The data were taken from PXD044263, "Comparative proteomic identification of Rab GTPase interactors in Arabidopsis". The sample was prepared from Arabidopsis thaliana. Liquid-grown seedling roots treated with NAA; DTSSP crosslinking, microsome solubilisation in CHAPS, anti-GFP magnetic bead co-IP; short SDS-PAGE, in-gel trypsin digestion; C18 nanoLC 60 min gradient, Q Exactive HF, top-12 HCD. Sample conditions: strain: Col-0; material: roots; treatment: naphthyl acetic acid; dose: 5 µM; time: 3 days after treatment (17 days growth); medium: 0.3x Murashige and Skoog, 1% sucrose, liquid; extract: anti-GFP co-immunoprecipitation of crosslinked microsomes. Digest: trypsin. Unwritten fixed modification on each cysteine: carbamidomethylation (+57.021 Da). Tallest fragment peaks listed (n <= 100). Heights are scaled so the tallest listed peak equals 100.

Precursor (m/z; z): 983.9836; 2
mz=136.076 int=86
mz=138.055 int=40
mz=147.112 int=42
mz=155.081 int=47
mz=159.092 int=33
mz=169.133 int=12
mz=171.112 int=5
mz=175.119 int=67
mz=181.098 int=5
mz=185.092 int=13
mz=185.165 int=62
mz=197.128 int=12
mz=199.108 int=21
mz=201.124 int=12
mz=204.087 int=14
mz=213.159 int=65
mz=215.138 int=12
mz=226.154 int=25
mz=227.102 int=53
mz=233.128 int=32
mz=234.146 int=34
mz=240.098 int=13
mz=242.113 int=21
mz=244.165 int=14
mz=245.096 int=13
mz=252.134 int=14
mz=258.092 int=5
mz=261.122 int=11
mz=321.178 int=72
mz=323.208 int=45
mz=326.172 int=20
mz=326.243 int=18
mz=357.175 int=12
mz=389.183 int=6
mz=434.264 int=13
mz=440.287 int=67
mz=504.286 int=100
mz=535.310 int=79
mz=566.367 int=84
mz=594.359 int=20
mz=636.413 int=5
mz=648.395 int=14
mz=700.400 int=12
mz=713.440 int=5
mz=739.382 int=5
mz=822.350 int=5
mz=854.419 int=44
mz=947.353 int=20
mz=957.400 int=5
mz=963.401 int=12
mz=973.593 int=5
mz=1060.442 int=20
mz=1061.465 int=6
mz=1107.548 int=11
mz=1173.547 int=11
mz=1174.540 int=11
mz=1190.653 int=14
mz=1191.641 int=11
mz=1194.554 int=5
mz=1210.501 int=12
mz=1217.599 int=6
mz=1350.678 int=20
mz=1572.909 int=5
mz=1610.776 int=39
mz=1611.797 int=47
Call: TTGPPYCWNELITLSSK, 99%
Elemental formula: C88H135N21O28S
Theoretical neutral mass: 1965.9506 Da
Explained intensity: 34%
Backbone bonds with an ion: 11 of 16
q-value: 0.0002
Measured neutral mass: 1965.953 Da
Peak labels: {"136.076": "imm(Y)", "147.112": "y1", "159.092": "imm(W)", "185.092": "b2-H2O", "234.146": "y2", "242.113": "b3-H2O", "252.134": "internal-GPP", "321.178": "y3", "357.175": "b4", "434.264": "y4", "535.310": "y5", "648.395": "y6", "854.419": "y14++", "963.401": "b8", "1190.653": "y10", "1350.678": "y11", "1610.776": "y13"}